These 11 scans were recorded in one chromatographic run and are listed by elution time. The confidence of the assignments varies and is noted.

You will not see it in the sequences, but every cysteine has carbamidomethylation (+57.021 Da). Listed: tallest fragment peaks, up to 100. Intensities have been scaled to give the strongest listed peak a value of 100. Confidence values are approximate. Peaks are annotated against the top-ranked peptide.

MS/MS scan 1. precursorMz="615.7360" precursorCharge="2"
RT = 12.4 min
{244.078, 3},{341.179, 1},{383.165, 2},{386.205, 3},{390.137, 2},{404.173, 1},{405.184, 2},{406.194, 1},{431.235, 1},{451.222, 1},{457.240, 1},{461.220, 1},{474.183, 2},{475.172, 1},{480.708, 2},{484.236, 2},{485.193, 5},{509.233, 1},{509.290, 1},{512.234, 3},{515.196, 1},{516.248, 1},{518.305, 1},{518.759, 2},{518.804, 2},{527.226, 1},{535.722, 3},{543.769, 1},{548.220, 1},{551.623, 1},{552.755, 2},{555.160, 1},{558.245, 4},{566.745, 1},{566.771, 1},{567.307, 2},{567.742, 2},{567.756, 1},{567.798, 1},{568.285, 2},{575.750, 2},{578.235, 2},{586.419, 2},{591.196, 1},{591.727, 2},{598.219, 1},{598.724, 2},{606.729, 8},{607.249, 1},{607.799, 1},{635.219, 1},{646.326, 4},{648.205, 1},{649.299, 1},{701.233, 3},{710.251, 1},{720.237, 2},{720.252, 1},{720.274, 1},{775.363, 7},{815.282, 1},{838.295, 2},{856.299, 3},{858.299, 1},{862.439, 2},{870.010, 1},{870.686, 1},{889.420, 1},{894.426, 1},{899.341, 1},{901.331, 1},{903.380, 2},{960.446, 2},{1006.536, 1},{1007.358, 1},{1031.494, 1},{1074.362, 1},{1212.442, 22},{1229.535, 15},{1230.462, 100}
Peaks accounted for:
| m/z | ion |
|---|---|
| 244.078 | b2-H2O |
| 475.172 | y3 |
| 484.236 | a4 |
| 485.193 | y7++ |
| 512.234 | b4 |
| 535.722 | y8++ |
| 566.745 | p-H3PO4++ |
| 606.729 | p-H2O++ |
| 701.233 | y5-H2O |
| 838.295 | y6-H2O |
| 856.299 | y6 |
| 1230.462 | p |
Plausible peptides:
#1 CTLHEDY(ph)GR (90%)
Formula: C47H72N15O20PS; Error: +3.1 ppm; Explained intensity: 49%; Species: Homo sapiens

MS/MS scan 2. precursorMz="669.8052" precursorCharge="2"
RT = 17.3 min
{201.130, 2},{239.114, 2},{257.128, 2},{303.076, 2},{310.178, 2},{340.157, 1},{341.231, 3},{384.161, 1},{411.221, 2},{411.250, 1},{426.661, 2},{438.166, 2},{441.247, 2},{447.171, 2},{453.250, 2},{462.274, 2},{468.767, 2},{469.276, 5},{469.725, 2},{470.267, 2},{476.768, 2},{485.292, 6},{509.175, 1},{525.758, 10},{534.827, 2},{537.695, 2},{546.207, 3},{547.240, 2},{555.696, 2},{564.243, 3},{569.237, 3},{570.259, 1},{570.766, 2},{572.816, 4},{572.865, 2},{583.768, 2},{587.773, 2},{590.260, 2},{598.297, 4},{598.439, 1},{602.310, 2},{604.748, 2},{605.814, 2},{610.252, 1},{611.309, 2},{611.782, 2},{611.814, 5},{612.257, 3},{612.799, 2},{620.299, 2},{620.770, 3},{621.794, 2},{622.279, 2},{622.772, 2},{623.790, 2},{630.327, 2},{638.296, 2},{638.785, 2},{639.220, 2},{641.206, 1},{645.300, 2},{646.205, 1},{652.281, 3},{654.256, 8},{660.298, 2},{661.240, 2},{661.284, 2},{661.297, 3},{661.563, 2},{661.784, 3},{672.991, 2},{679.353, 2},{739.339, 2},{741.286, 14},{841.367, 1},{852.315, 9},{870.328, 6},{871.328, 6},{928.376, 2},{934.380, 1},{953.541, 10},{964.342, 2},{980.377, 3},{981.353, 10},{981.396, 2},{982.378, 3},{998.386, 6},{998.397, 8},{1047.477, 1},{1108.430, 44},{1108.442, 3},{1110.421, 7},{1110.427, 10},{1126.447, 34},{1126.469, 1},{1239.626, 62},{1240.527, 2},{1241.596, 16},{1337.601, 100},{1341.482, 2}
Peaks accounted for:
| m/z | ion |
|---|---|
| 310.178 | y2 |
| 411.221 | y3 |
| 426.661 | y6-H2O++ |
| 469.276 | b4 |
| 654.256 | y4 |
| 661.284 | p-NH3++ |
| 661.784 | p-NH3++ isotope |
| 741.286 | y5 |
| 852.315 | y6-H2O |
| 870.328 | y6 |
| 871.328 | y6 isotope |
| 928.376 | b7 |
| 980.377 | y7-H2O |
| 981.353 | y7-NH3 |
| 998.386 | y7 |
| 1108.430 | y8-H2O |
| 1126.447 | y8 |
Plausible peptides:
#1 VIQQESY(ph)TYK (95%)
Formula: C57H88N13O22P; Error: +4.0 ppm; Explained intensity: 29%; Species: Homo sapiens

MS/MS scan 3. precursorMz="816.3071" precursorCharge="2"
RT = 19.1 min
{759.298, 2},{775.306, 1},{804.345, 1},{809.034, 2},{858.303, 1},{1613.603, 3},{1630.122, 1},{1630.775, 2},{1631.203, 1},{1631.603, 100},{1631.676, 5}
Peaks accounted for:
| m/z | ion |
|---|---|
| 858.303 | b6 |
| 1631.603 | p |
Plausible peptides:
#1 DREDY(ph)VPY(ph)TGEK (50%)
#2 DREDY(ph)VPYT(ph)GEK (10%)
Same sequence; the site is what is uncertain.

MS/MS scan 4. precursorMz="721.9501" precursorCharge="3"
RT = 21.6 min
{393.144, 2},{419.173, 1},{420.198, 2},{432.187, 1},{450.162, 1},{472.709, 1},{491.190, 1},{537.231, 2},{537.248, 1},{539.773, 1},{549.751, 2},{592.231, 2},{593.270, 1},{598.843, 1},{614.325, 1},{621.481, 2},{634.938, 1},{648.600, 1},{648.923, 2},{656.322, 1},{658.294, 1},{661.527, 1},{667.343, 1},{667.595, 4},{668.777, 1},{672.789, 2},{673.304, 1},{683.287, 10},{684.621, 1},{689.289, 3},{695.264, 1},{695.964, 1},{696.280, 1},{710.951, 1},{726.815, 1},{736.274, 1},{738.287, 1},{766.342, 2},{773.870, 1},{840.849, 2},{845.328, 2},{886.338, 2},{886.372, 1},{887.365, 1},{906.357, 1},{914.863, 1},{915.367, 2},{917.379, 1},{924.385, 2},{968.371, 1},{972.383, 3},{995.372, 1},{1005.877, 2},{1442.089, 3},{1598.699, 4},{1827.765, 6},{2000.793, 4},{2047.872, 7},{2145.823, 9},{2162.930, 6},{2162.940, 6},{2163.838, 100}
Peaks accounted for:
| m/z | ion |
|---|---|
| 393.144 | b4 |
| 420.198 | y6++ |
| 450.162 | b5 |
| 549.751 | y9++ |
| 593.270 | y10++ |
| 667.595 | y18+++ |
| 689.289 | p-H3PO4+++ |
| 886.372 | y15++ |
| 906.357 | y16-NH3++ |
| 914.863 | y16++ |
| 915.367 | y16++ isotope |
| 968.371 | b10-H3PO4 |
| 972.383 | y17++ |
| 995.372 | b18++ |
| 2000.793 | y18 |
| 2163.838 | p |
Plausible peptides:
#1 YGDGGS(ph)SFQSTTGHCVHMR (50%)
#2 YGDGGSS(ph)FQSTTGHCVHMR (35%)
Same sequence; the site is what is uncertain.
Species: Homo sapiens

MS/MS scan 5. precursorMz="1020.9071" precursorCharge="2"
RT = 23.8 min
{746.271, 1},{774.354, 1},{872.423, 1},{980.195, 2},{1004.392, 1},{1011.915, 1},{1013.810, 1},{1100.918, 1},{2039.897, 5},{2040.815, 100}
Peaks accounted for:
| m/z | ion |
|---|---|
| 774.354 | y7 |
| 1011.915 | p-H2O++ |
| 2040.815 | p |
Plausible peptides:
#1 MLQY(ph)ECHPQVCPAGDR (60%)

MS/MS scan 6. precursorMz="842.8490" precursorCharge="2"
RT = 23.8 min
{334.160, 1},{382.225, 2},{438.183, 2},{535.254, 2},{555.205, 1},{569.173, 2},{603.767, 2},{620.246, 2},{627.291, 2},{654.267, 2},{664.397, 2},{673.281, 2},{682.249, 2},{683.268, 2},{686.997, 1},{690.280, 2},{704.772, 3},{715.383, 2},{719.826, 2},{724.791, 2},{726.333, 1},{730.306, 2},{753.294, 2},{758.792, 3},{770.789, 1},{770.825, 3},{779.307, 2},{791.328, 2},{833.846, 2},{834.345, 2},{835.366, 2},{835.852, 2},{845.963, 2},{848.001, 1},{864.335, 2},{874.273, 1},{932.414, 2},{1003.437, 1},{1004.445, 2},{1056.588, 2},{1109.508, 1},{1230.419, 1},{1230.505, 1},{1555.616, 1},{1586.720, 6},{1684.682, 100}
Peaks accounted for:
| m/z | ion |
|---|---|
| 438.183 | y3 |
| 569.173 | b4 |
| 627.291 | y10++ |
| 654.267 | a5 |
| 682.249 | b5 |
| 753.294 | y6 |
| 833.846 | p-H2O++ |
| 834.345 | p-H2O++ isotope |
| 1003.437 | b8 |
| 1684.682 | p |
Plausible peptides:
#1 YS(ph)THLHLAEDCMK (45%)
#2 Y(ph)STHLHLAEDCMK (30%)
#3 YST(ph)HLHLAEDCMK (15%)
Same sequence; the site is what is uncertain.
Species: Homo sapiens

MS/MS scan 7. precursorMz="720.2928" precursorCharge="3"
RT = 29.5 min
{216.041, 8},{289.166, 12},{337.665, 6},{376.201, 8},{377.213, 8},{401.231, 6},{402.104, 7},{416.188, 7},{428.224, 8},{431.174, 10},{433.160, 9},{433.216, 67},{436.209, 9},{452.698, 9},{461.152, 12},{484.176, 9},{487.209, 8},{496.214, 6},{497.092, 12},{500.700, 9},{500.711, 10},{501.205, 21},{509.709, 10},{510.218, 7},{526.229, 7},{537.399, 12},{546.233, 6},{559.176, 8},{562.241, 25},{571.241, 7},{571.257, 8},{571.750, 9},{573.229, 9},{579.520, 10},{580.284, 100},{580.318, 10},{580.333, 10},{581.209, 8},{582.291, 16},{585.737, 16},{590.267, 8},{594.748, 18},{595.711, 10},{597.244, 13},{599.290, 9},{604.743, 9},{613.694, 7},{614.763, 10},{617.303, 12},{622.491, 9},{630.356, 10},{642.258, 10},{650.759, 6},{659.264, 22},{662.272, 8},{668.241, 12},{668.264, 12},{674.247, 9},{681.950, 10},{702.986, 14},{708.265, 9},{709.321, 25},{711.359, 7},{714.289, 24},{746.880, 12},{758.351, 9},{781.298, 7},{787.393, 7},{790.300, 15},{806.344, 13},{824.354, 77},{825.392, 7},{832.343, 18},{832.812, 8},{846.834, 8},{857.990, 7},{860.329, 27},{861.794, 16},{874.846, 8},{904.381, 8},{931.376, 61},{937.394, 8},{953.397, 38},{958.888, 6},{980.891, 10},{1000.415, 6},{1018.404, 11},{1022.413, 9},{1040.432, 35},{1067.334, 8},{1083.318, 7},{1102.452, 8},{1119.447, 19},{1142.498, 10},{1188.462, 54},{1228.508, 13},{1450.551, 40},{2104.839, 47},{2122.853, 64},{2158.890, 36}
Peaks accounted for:
| m/z | ion |
|---|---|
| 216.041 | imm Y(ph) |
| 289.166 | y2 |
| 376.201 | y3 |
| 401.231 | b3 |
| 402.104 | int(Y(ph)AS) |
| 416.188 | y4-NH3 |
| 433.160 | int(TSED) |
| 433.216 | y4 |
| 461.152 | int(SEDE) |
| 500.700 | b8-H2O++ |
| 509.709 | b8++ |
| 562.241 | y10-H2O++ |
| 571.241 | y10++ |
| 580.284 | y5 |
| 594.748 | b10-H2O++ |
| 599.290 | b5-H2O |
| 614.763 | y11++ |
| 617.303 | b5 |
| 659.264 | b11-H2O++ |
| 668.264 | b11++ |
| 709.321 | y6 |
| 714.289 | p-H2O+++ |
| 781.298 | b13-H2O++ |
| 790.300 | b13++ |
| 806.344 | y7-H2O |
| 824.354 | y7 |
| 832.343 | a6 |
| 860.329 | b6 |
| 931.376 | b7 |
| 953.397 | y8 |
| 1018.404 | b8 |
| 1022.413 | y9-H2O |
| 1040.432 | y9 |
| 1119.447 | b9 |
| 1188.462 | b10-H2O |
| 1228.508 | y11 |
| 1450.551 | b12 |
Plausible peptides:
#1 RFPTDY(ph)ASTSEDEFGSNR (99%)
Formula: C88H128N25O37P; Error: -3.5 ppm; Explained intensity: 55%; Species: Homo sapiens

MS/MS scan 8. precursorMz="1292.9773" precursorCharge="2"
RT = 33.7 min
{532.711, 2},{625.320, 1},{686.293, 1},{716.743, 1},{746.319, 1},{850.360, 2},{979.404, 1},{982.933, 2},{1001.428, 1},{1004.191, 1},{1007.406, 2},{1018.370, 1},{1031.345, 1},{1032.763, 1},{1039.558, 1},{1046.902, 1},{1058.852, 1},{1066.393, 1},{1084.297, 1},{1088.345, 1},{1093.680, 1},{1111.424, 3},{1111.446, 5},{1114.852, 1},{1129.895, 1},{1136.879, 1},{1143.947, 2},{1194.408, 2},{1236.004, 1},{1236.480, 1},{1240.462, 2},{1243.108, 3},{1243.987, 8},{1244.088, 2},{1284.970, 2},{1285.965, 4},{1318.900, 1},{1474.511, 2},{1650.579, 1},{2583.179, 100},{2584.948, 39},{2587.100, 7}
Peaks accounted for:
| m/z | ion |
|---|---|
| 1007.406 | b8 |
| 1111.446 | y9 |
| 1143.947 | y19-H3PO4++ |
| 1240.462 | y10 |
| 1243.987 | p-H3PO4++ |
| 1474.511 | b12 |
| 2584.948 | p |
Plausible peptides:
#1 TVIEYY(ph)SAS(ph)NGEPDEDAYDMR (25%)
#2 TVIEY(ph)YSAS(ph)NGEPDEDAYDMR (20%)
#3 T(ph)VIEYYSAS(ph)NGEPDEDAYDMR (5%)
Same sequence; the site is what is uncertain.

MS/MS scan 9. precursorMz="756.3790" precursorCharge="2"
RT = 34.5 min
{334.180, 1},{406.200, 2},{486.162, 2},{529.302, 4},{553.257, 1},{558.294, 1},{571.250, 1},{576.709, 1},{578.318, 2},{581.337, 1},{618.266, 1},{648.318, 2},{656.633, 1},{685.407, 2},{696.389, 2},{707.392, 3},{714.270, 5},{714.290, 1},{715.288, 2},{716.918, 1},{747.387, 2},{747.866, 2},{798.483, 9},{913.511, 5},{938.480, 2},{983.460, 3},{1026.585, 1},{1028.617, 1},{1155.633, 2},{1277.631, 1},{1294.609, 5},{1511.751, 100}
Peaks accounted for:
| m/z | ion |
|---|---|
| 486.162 | b3 |
| 529.302 | y5 |
| 578.318 | y10++ |
| 685.407 | y6 |
| 707.392 | p-H3PO4++ |
| 714.270 | b5 |
| 747.387 | p-H2O++ |
| 747.866 | p-NH3++ |
| 798.483 | y7 |
| 913.511 | y8 |
| 983.460 | b7 |
| 1026.585 | y9 |
| 1155.633 | y10 |
| 1294.609 | b10 |
| 1511.751 | p |
Plausible peptides:
#1 IY(ph)ELDLRPVDAK (99%)
Formula: C65H107N16O23P; Error: +0.1 ppm; Explained intensity: 86%; Species: Homo sapiens

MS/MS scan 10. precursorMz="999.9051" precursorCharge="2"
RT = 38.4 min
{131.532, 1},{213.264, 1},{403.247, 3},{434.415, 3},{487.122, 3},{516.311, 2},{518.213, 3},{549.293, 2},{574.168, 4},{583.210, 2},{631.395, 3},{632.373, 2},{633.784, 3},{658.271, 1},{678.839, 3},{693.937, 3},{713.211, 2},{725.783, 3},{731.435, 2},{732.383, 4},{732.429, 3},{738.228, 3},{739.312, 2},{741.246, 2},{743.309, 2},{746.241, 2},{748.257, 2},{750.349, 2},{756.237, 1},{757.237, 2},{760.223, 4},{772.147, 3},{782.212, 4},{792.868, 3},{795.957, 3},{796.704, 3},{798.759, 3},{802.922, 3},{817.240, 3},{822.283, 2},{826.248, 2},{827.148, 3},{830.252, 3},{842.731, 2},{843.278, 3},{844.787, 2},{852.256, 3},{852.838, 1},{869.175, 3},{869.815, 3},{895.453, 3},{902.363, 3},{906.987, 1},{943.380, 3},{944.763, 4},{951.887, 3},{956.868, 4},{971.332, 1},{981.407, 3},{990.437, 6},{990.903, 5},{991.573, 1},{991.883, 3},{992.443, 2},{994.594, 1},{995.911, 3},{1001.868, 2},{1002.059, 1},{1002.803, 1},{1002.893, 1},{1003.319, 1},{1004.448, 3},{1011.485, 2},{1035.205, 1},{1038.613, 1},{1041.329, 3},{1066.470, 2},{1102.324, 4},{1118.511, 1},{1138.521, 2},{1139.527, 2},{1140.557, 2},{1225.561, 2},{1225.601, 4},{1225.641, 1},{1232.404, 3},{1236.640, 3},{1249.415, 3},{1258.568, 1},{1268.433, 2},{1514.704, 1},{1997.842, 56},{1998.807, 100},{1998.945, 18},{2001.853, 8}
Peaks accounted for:
| m/z | ion |
|---|---|
| 487.122 | b3 |
| 516.311 | y4 |
| 732.383 | y6 |
| 756.237 | b5-H2O |
| 843.278 | b6-H2O |
| 895.453 | y7 |
| 971.332 | b7-H2O |
| 990.903 | p-H2O++ |
| 992.443 | y8-H2O |
| 1138.521 | y9 |
| 1225.561 | y10 |
| 1249.415 | b9-H2O |
| 1998.807 | p |
Plausible peptides:
#1 ENY(ph)TWSQDYTDLEVR (90%)
Formula: C84H120N21O34P; Error: -4.4 ppm; Explained intensity: 32%; Species: Homo sapiens

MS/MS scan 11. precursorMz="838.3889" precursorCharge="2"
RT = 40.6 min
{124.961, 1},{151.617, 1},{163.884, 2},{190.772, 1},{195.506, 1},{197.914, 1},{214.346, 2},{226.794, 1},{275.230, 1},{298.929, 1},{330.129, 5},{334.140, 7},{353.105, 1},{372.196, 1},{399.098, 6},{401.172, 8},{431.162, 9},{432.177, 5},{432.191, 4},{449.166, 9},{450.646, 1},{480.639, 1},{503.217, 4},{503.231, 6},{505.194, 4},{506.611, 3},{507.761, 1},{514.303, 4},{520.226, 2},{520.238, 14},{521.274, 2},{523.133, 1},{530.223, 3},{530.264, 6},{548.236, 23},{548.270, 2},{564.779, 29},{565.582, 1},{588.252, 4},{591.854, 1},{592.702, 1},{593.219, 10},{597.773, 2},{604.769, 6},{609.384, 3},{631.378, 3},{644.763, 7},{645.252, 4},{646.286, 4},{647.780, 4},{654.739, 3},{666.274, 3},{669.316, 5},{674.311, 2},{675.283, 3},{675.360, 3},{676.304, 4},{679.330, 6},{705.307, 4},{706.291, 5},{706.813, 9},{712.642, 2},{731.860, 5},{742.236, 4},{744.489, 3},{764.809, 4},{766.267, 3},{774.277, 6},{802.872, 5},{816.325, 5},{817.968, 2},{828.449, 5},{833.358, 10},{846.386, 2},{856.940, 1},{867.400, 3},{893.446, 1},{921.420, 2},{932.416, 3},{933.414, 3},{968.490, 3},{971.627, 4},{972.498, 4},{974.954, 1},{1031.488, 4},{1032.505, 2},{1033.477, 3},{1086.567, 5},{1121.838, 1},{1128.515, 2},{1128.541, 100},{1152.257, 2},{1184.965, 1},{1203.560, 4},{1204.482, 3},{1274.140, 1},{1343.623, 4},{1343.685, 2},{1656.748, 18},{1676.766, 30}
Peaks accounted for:
| m/z | ion |
|---|---|
| 330.129 | int(DDV) |
| 334.140 | b3 |
| 431.162 | b4-H2O |
| 449.166 | b4 |
| 520.238 | a5 |
| 530.223 | b5-H2O |
| 548.236 | b5 |
| 564.779 | y9++ |
| 705.307 | y5 |
| 802.872 | y13++ |
| 816.325 | y6-NH3 |
| 833.358 | y6 |
| 932.416 | y7 |
| 1031.488 | y8 |
| 1128.541 | y9 |
Plausible peptides:
#1 AFDDVPVVQIY(ph)SSR (99%)
Formula: C72H111N18O26P; Error: -1.3 ppm; Explained intensity: 43%; Species: Homo sapiens

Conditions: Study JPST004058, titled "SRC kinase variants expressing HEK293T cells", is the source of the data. organism=Homo sapiens. Sample details: strain: HEK293T; material: cell lysate; extract: TiO2 phosphopeptide enrichment. Peptides were produced with trypsin as the protease.